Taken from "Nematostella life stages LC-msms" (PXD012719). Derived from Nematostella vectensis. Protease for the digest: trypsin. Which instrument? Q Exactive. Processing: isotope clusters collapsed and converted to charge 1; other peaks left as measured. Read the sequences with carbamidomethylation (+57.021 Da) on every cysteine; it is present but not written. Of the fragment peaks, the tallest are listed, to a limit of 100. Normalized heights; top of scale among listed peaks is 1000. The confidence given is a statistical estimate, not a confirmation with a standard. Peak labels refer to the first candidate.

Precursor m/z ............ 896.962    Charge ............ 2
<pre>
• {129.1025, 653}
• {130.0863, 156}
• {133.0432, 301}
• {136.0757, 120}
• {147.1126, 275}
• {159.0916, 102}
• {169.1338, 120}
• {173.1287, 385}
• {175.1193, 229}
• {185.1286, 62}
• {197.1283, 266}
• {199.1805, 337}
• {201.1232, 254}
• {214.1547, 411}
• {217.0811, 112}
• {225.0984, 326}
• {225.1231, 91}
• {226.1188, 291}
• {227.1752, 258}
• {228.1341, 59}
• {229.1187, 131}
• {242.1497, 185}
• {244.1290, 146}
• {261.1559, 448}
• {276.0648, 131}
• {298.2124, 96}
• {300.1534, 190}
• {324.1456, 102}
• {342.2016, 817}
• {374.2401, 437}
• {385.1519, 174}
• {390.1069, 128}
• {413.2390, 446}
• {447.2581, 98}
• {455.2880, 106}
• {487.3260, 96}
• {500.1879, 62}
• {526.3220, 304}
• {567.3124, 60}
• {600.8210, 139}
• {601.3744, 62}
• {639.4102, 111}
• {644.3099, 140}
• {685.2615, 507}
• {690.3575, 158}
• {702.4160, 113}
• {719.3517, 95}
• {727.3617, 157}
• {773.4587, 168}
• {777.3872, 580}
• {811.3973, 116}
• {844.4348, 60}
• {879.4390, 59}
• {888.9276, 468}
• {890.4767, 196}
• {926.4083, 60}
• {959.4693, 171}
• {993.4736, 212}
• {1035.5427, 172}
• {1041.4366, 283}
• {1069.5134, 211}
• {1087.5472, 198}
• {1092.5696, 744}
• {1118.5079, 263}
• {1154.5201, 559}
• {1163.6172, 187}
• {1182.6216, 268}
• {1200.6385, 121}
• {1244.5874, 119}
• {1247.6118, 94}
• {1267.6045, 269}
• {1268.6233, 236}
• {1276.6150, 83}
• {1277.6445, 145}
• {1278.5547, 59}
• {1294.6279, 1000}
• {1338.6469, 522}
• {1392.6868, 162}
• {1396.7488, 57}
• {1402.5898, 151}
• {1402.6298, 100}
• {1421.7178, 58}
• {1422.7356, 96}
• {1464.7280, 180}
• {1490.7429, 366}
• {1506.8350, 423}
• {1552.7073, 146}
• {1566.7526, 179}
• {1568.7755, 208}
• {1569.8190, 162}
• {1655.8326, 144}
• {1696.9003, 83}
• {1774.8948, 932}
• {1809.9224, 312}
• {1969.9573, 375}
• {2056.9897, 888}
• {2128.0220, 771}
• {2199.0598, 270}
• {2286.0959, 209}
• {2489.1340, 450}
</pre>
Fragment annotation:
  147.1126 y1+ +K
  567.3124 y4+ +YEK
  926.4083 y7+ +DED
  1041.4366 y8+ +D
  1154.5201 y9+ +I
  1267.6045 y10+ +I
  1338.6469 y11+ +A
  1566.7526 y13+ +DI
  227.1752 b2+ +II
  342.2016 b3+ +D
  455.2880 b4+ +I
  526.3220 b5+ +A
  639.4102 b6+ +I
  129.1025 y1-H2O+
  130.0863 y1-NH3+
  199.1805 a2+
  136.0757 imm Y
Ranking:
1. IIDIAIIDDEDYEKK	high
PTMs: none | Molecular formula: C80H129N17O29 | Share of listed intensity explained: 20% | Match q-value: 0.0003 | Protein: Calx-beta domain-containing protein (NEMVEDRAFT_v1g239709, A7RP49) | Protein positions: 600-614